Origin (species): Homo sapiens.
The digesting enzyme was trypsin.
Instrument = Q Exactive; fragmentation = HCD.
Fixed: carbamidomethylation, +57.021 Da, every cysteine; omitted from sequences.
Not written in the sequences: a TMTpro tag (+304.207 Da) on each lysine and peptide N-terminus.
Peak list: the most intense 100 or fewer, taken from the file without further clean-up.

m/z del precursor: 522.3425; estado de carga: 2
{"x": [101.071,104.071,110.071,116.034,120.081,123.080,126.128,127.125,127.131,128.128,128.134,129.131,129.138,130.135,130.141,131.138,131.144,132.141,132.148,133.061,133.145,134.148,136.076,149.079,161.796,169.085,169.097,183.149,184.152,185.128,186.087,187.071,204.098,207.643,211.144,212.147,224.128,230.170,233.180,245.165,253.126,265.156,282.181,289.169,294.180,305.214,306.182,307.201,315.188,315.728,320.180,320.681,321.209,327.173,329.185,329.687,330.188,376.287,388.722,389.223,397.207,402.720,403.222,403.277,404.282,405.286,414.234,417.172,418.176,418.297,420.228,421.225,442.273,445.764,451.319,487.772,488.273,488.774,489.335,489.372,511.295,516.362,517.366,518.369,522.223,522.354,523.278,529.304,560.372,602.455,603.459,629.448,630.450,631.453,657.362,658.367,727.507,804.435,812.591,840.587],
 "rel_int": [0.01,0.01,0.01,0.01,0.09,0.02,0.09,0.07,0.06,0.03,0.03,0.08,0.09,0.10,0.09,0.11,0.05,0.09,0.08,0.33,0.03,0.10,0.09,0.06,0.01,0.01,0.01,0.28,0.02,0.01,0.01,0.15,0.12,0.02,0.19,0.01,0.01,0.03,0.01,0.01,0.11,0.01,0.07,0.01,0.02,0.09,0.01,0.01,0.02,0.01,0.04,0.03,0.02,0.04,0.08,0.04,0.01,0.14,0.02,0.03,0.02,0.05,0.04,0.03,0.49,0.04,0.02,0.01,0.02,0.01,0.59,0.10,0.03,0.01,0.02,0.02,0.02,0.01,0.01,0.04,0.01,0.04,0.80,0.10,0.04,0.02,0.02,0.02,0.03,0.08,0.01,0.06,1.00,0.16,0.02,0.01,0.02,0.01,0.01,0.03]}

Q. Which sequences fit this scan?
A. VLLPLAN, probability 0.90

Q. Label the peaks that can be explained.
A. y1-17 (116.034); reporter ion (126.128); reporter ion (127.125); reporter ion (127.131); reporter ion (128.128); reporter ion (128.134); reporter ion (129.131); reporter ion (129.138); reporter ion (130.135); reporter ion (130.141); reporter ion (131.138); reporter ion (131.144); reporter ion (132.141); reporter ion (132.148); reporter ion (133.145); reporter ion (134.148); internal-LP-28 (183.149); internal-LP-28+i (184.152); internal-LA (185.128); y2-18 (186.087); y2-17 (187.071); y2 (204.098); internal-LP (211.144); internal-LP+i (212.147); internal-PLA (282.181); intact tag (305.214); a1 (376.287); y4-17 (397.207); b1 (404.282); b1+i (405.286); y4 (414.234); a2 (489.372); b2 (517.366); b2+i (518.369); a3 (602.455); a3+i (603.459); b3 (630.450); b3+i (631.453); b4 (727.507); a5 (812.591); b5 (840.587)

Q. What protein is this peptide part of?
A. Translation initiation factor eIF2B subunit epsilon (EIF2B5, Q13144), residues 66 to 72.

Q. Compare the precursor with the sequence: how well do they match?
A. The mass error is -0.6 ppm, as the calculated m/z is 522.3428.